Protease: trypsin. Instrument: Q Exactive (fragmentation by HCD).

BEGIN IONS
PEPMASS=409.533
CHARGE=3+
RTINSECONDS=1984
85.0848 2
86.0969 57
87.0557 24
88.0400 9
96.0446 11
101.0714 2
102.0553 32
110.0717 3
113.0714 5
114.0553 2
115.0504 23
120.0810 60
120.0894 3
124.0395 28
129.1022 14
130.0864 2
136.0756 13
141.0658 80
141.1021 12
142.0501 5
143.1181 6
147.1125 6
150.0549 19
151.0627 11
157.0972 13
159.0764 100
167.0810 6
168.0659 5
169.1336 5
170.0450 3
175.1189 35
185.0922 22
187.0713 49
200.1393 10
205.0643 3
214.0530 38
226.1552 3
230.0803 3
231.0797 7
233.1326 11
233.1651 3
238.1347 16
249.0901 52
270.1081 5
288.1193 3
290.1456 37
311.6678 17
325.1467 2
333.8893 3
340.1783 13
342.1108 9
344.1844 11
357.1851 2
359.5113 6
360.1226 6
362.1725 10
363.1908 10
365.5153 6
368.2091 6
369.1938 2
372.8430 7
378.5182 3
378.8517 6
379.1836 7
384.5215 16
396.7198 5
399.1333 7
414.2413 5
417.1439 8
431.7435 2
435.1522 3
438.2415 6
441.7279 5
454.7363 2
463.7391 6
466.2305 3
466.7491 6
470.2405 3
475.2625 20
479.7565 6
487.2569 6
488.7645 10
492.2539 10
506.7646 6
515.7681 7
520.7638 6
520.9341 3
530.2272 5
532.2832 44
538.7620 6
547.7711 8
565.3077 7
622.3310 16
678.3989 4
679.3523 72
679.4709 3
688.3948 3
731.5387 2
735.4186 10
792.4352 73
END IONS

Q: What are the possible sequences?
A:
#1 GETM(+15.99)IFK(+114.04)DR: firm, 99%

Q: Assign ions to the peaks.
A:
175.1189: y1
290.1456: y2
532.2832: y3
679.3523: y4
340.1783: y4(2+)
792.4352: y5
396.7198: y5(2+)
470.2405: y6(2+)
520.7638: y7(2+)
187.0713: b2
288.1193: b3
435.1522: b4
438.2415: y6-CH4SO(2+)
488.7645: y7-CH4SO(2+)
270.1081: b3-H2O
417.1439: b4-H2O
530.2272: b5-H2O
159.0764: a2
231.0797: int TM(+15.99)-H2O
249.0901: int TM(+15.99)
362.1725: int TM(+15.99)I
86.0969: imm. L/I
88.0400: imm. D
102.0553: imm. E
120.0810: imm. F

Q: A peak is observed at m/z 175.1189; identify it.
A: That's y1 at m/z 175.1189, in other words the last residue (R), charge 1+.

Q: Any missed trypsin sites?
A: There are none.